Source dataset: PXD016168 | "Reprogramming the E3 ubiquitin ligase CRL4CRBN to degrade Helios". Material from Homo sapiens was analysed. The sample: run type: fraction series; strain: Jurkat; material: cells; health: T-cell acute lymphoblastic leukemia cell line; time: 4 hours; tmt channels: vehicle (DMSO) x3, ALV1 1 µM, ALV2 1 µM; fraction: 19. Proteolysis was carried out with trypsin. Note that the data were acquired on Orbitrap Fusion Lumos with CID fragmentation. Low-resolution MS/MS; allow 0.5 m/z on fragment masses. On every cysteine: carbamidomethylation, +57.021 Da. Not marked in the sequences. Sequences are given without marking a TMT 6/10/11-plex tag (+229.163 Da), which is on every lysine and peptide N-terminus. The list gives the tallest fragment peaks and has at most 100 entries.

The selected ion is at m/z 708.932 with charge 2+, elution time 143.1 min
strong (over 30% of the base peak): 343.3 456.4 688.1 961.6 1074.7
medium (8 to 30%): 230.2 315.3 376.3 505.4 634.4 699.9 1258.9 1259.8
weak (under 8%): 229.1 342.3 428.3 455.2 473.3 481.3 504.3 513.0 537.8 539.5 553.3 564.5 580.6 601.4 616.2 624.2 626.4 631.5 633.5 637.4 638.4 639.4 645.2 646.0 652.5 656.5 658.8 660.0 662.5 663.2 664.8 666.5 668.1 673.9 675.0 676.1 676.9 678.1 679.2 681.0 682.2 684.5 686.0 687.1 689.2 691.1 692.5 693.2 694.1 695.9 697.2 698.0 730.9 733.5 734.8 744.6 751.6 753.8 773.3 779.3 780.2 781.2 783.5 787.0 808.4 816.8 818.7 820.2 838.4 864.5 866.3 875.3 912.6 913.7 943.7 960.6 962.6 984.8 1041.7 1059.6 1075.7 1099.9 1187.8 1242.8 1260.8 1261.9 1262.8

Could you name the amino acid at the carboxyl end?
Lysine [K].

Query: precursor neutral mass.
Using (m/z − 1.00728) × 2, the mass is 1415.849 Da.

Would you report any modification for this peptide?
No, none.

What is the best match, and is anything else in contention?
ILPMVEEK - very strong, 99%

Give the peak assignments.
376.3: y1+; 505.4: y2+; 634.4: y3+; 733.5: y4+; 864.5: y5+; 961.6: y6+; 481.3: y6++; 1074.7: y7+; 343.3: b1+; 456.4: b2+; 684.5: b4+; 783.5: b5+; 912.6: b6+; 1041.7: b7+; 315.3: a1+; 428.3: a2+; 699.9: p-H2O++; 913.7: b6+ 13C; 962.6: y6+ 13C; 1075.7: y7+ 13C